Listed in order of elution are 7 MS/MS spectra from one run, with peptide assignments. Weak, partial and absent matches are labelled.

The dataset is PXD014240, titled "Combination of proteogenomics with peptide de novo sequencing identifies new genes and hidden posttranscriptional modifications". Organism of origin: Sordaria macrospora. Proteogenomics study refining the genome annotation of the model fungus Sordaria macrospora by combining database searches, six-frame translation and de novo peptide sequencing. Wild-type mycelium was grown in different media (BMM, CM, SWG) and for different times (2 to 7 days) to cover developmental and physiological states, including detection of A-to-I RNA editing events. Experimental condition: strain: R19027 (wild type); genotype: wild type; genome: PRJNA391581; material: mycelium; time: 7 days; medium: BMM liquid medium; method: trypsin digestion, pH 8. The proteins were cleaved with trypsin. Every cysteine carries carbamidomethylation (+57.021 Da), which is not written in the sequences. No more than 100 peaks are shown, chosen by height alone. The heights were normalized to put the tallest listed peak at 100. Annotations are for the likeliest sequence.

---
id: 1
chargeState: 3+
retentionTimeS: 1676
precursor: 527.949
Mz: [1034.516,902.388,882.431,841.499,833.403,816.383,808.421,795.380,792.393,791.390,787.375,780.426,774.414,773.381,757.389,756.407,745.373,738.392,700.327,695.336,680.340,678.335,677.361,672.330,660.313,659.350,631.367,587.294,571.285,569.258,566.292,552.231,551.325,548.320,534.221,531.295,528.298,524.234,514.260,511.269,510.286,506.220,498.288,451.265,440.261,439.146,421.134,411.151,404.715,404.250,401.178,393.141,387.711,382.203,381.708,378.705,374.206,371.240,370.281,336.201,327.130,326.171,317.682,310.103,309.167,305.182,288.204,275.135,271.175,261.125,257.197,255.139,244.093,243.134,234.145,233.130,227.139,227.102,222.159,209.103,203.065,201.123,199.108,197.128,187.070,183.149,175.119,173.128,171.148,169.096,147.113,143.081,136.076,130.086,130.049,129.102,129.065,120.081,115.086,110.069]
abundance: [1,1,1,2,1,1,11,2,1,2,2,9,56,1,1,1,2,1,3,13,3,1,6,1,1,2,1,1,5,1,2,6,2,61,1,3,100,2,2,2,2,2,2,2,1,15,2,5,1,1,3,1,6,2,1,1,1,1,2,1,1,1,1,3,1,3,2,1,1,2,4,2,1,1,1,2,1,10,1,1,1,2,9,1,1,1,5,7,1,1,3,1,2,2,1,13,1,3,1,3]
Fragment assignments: y1 at 175.119, y2 at 288.204, y4 at 548.320, y5 at 677.361, y6 at 774.414, y6(2+) at 387.711, b2 at 257.197, b2(2+) at 129.102, b4 at 451.265, b5 at 566.292, b6 at 695.336, b7 at 808.421, b7(2+) at 404.715, b9 at 1034.516, y2-17 at 271.175, y4-17 at 531.295, y5-18 at 659.350, y6-18 at 756.407, y6-17 at 757.389, y6-18(2+) at 378.705, b5-17(2+) at 275.135, b7-17 at 791.390, a7 at 780.426, int(PE-28) at 199.108, int(PE) at 227.102, int(PY-28) at 233.130, int(EL) at 243.134, int(PY) at 261.125, int(PD[Dehydrated]D) at 310.103, int(PYL) at 374.206, int(PD[Dehydrated]DE) at 439.146, int(PD[Dehydrated]DEL) at 552.231, imm Y at 136.076, b7-17 13C at 792.393
ID: KKPD[Dehydrated]DELPEPYLR
Certainty: uncertain
Lower-ranked matches: KKPDD[Dehydrated]ELPEPYLR, uncertain

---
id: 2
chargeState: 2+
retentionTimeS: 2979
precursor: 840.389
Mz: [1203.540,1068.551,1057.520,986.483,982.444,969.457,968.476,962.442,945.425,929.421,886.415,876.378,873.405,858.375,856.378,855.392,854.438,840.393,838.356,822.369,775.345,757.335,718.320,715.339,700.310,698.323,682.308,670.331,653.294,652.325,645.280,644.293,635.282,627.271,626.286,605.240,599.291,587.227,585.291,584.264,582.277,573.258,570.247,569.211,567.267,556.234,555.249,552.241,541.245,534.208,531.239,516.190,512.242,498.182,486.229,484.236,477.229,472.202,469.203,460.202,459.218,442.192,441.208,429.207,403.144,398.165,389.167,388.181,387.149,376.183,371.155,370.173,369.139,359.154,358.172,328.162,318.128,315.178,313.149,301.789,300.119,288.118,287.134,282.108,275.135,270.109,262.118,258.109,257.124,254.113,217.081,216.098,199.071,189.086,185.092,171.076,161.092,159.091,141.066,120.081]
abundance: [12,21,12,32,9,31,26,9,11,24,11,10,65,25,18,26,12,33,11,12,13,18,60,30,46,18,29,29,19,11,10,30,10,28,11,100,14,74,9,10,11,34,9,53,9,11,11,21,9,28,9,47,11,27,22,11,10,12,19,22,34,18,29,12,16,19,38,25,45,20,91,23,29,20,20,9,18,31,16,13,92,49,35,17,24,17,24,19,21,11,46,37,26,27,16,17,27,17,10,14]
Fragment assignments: y2 at 161.092, y3 at 275.135, y4 at 376.183, y5 at 477.229, y11 at 962.442, b2 at 217.081, b3 at 318.128, b5 at 534.208, b6 at 605.240, b7 at 718.320, b8 at 775.345, b9 at 876.378, b13 at 1203.540, y3-18 at 257.124, y3-17 at 258.109, y4-18 at 358.172, y4-17 at 359.154, y5-18 at 459.218, y5-17 at 460.202, y6-17 at 531.239, y7-18 at 644.293, y7-17 at 645.280, y8-18 at 715.339, y11-17 at 945.425, y12-18 at 1057.520, b2-18 at 199.071, b3-18 at 300.119, b4-18 at 387.149, b5-18 at 516.190, b6-18 at 587.227, b7-18 at 700.310, b8-18 at 757.335, b9-18 at 858.375, b10-18 at 929.421, a2 at 189.086, parent(2+) at 840.393, int(TN) at 216.098, int(SEA-18) at 270.109, int(NAT) at 287.134, int(SEA) at 288.118, int(AANA) at 328.162, int(NATT) at 388.181, int(TSEA) at 389.167
ID: DTTSEALGTAANATTNAA
Certainty: secure
PTMs: none; Intensity explained: 53%

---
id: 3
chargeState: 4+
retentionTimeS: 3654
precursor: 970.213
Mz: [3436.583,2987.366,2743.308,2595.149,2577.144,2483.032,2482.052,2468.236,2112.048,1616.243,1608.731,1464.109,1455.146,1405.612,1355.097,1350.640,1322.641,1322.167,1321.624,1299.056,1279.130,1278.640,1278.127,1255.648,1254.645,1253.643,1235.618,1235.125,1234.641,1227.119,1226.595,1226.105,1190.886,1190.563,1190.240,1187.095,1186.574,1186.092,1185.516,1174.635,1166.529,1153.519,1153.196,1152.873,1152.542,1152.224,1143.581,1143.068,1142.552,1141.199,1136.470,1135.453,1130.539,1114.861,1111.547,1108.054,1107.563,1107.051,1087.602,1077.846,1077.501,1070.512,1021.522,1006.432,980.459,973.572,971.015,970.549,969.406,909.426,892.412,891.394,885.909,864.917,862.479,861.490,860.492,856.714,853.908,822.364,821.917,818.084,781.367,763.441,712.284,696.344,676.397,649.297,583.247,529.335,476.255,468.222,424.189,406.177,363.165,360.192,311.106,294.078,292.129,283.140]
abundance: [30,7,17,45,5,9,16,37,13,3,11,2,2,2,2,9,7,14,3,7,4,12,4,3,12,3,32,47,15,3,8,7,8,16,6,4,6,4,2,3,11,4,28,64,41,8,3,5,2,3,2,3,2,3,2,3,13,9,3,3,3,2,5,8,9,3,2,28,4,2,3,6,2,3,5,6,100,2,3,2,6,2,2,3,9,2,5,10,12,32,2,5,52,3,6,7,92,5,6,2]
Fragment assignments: y5 at 529.335, y6 at 676.397, y7 at 763.441, y8 at 860.492, y9 at 973.572, y10 at 1087.602, y11 at 1174.635, y19 at 2112.048, y20(2+) at 1107.051, y22(2+) at 1186.092, y23 at 2468.236, y23(2+) at 1234.641, y24(2+) at 1278.127, y25(2+) at 1321.624, y26 at 2743.308, b2 at 311.106, b3 at 424.189, b5 at 649.297, b8 at 891.394, b9 at 1006.432, y23-17(2+) at 1226.105, y33-17 at 3436.583, b3-64 at 360.192, b3-18 at 406.177, b22-18(2+) at 1185.516, int(PQG) at 283.140, int(PQGGQD) at 583.247, y8 13C at 861.490
ID: YM[Oxidation]LPQGGQDKTSSPSATAEEHRDSLSNLPSFPAITK selected as M+1
Certainty: probable
PTMs: oxidation on M2; Intensity explained: 44%

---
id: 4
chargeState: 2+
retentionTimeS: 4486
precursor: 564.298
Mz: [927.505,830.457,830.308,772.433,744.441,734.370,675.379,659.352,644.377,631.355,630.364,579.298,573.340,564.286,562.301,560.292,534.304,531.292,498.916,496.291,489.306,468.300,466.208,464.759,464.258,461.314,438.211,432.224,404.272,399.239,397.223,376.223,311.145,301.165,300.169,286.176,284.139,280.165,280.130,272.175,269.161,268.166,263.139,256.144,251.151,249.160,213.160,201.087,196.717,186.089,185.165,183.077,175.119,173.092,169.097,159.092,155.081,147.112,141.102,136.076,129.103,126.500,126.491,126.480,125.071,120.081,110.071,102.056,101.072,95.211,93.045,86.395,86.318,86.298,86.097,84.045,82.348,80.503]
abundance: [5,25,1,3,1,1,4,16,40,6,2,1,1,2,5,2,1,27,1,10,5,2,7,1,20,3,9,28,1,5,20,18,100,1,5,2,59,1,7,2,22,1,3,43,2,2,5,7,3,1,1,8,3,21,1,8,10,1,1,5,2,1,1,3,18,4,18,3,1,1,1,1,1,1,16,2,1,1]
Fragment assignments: y2 at 269.161, y3 at 432.224, y4 at 531.292, y5 at 644.377, y6 at 830.457, y7 at 927.505, y7(2+) at 464.258, b2 at 201.087, y2-18 at 251.151, b2-18 at 183.077, b3-18 at 280.130, b4-18 at 466.208, b5-18 at 579.298, a1 at 102.056, a2 at 173.092, int(AP-28) at 141.102, int(AP) at 169.097, int(LV-28) at 185.165, int(LV) at 213.160, int(PW-28) at 256.144, int(VY) at 263.139, int(WL-28) at 272.175, int(PW) at 284.139, int(WL) at 300.169, int(LVY) at 376.223, int(PWL) at 397.223, int(WLV) at 399.239, int(LVYI) at 489.306, int(PWLV) at 496.291, int(WLVY) at 562.301, int(PWLVY) at 659.352, int(PWLVYI) at 772.433, imm E-18 at 84.045, imm L/I at 86.097, imm H at 110.071, imm Y at 136.076, imm W at 159.092, y7(2+) 13C at 464.759
ID: EAPWLVYIH
Certainty: secure
PTMs: none; Intensity explained: 71%

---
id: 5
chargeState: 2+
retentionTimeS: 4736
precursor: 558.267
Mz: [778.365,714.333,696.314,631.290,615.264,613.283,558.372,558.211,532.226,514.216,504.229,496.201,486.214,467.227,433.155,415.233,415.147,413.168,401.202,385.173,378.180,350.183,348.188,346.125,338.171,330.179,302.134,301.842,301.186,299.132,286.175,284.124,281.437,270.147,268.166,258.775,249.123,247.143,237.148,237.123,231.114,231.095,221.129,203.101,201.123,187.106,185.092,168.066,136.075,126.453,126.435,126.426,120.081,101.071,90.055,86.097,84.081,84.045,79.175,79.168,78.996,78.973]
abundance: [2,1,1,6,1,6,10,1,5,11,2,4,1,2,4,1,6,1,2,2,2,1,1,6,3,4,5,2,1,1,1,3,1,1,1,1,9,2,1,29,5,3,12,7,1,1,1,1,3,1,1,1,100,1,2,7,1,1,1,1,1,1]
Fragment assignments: y1 at 90.055, y2 at 237.123, y3 at 338.171, b2 at 231.095, b3 at 346.125, b4 at 433.155, b5 at 532.226, b6 at 631.290, b7 at 778.365, y4-18 at 467.227, b4-18 at 415.147, b5-18 at 514.216, b6-18 at 613.283, a2 at 203.101, a5 at 504.229, int(SV) at 187.106, int(FT-28) at 221.129, int(FT-18) at 231.114, int(VF) at 247.143, int(FT) at 249.123, int(SVV-18) at 268.166, int(DSV-18) at 284.124, int(SVV) at 286.175, int(DSV) at 302.134, int(DSVV) at 401.202, imm E-18 at 84.045, imm F at 120.081
ID: TEDSVVFTFA
Certainty: secure
PTMs: none; Intensity explained: 80%

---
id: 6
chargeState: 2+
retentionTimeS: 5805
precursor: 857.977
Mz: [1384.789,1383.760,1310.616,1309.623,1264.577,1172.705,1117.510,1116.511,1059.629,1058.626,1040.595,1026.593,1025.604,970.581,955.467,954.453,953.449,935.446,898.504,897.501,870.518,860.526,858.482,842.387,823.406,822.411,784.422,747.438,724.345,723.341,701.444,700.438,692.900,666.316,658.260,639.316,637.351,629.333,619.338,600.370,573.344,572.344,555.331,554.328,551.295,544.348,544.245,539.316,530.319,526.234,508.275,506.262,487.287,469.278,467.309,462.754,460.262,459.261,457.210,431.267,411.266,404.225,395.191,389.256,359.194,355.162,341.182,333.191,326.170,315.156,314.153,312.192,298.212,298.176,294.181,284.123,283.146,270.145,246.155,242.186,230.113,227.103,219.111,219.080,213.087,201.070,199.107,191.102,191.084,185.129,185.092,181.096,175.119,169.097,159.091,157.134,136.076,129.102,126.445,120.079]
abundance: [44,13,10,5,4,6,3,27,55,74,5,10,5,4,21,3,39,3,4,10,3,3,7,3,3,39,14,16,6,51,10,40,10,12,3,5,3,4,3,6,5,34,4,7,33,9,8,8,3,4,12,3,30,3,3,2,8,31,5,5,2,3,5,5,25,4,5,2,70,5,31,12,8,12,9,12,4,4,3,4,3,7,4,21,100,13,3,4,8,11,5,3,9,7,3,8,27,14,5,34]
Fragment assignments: y2 at 191.102, y4 at 359.194, y5 at 487.287, y6 at 600.370, y7 at 747.438, y8 at 860.526, y10 at 1058.626, b2 at 219.080, b5 at 544.245, y4-18 at 341.182, y5-18 at 469.278, b2-18 at 201.070, b3-18 at 314.153, b5-18 at 526.234, b6-18 at 639.316, a2 at 191.084, int(PAT) at 270.145, int(IPT-18) at 294.181, int(SIP) at 298.176, int(IPT) at 312.192, int(IPD) at 326.170, int(FLK) at 389.256, int(PTLF) at 459.261, int(PTLFL) at 572.344, int(PDIPTL) at 637.351, int(PTLFLK) at 700.438, imm F at 120.079, b3-18 13C at 315.156, int(PTLF) 13C at 460.262, int(PTLFL) 13C at 573.344, int(PTLFLK) 13C at 701.444, y10 13C at 1059.629
ID: MSIPDIPTLFLKPATA
Certainty: secure
PTMs: none; Intensity explained: 45%

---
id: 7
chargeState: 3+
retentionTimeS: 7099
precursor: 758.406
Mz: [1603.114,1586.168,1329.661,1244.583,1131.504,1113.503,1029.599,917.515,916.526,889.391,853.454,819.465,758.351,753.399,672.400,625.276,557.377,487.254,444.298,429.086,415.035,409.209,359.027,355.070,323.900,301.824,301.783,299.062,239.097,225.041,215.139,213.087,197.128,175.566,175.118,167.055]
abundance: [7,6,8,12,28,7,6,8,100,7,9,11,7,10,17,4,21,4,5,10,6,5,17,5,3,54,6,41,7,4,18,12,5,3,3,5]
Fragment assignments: y1 at 175.118, y4 at 444.298, y5 at 557.377, y6 at 672.400, y7 at 819.465, y8 at 916.526, y9 at 1029.599, y13(2+) at 753.399, y15(2+) at 853.454, b10 at 1131.504, b11 at 1244.583, b10-18 at 1113.503, a2 at 215.139, int(VP) at 197.128, int(PD) at 213.087
ID: ELPDITVPEDILPFDLVVAR + a sodium ion in place of a proton (+21.982 Da) (site open)
Certainty: probable